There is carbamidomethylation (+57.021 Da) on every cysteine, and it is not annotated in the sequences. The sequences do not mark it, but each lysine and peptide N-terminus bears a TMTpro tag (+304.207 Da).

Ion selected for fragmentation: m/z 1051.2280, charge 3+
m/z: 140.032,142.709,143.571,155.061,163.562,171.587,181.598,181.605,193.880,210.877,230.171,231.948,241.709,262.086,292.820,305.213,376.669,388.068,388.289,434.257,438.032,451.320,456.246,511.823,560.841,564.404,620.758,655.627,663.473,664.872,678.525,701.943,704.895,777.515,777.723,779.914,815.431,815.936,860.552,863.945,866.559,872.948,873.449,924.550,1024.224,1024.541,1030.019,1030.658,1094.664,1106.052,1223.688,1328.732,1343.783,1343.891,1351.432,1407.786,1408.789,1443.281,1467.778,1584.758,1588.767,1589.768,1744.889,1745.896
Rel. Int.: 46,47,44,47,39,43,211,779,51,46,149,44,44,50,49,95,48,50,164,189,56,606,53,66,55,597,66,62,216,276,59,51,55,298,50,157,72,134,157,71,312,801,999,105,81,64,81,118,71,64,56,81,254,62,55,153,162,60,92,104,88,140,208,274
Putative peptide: EKPSYDTEADPSEGLM(ox)NVLK, probability 99%
Elemental formula: C119[13C]21H226N26[15N]6O46S
Matched intensity: 67%
Protein match: Calcyclin-binding protein (Cacybp, Q9CXW3)
Position in protein: 178-197
Organism: Mus musculus
What each peak is:
m/z 262.086: internal M(ox)N
m/z 305.213: cleaved tag
m/z 434.257: b1
m/z 451.320: y1
m/z 564.404: y2
m/z 663.473: y3
m/z 664.872: b6^2
m/z 777.515: y4
m/z 779.914: b8^2
m/z 815.431: b9^2
m/z 815.936: b9^2 iso1
m/z 860.552: y5-CH4SO
m/z 863.945: b10-H2O^2
m/z 866.559: b2
m/z 872.948: b10^2
m/z 873.449: b10^2 iso1
m/z 924.550: y5
m/z 1030.658: y7-CH4SO
m/z 1094.664: y7
m/z 1106.052: b15-NH3^2
m/z 1223.688: y8
m/z 1328.732: b6
m/z 1343.783: y10-CH4SO
m/z 1407.786: y10
m/z 1408.789: y10 iso1
m/z 1744.889: b10
m/z 1745.896: b10 iso1

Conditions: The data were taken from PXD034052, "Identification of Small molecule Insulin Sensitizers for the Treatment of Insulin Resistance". In terms of species, the sample is from Mus musculus. Sample details: multiplex: pooled TMTpro-16plex channels of mixed experimental conditions. Digested with trypsin. The peptide ions were fragmented by HCD; the mass spectrometer was Orbitrap Eclipse.